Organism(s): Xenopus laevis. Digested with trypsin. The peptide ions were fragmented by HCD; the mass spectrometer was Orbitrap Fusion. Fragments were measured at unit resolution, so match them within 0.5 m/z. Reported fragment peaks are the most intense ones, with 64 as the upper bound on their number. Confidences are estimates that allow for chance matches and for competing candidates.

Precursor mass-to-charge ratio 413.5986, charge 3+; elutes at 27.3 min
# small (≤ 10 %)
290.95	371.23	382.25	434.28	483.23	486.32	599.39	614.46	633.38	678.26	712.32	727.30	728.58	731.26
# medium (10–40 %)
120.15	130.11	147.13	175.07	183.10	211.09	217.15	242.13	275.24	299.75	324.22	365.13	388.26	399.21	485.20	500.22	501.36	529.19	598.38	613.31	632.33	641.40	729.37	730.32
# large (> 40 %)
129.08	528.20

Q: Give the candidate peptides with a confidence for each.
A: RLEEIPLLKK
Match confidence: firm

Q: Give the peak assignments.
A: 129.08 [a1 or y1-H2O] | 147.13 [y1] | 275.24 [y2] | 299.75 [y5^2] | 324.22 [y8^3] | 365.13 [b9^3] | 382.25 [b3-NH3] | 388.26 [y3] | 399.21 [b3] | 485.20 [y8^2] | 500.22 [a4] | 501.36 [y4] | 528.20 [b4] | 529.19 [b4 iso1] | 598.38 [y5] | 599.39 [y5 iso1] | 641.40 [b5]

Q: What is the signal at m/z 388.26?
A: m/z 388.26, ion y3, the last 3 residues (LKK), charge 1+.

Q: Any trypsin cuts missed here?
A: 2 found, after R1 and K9.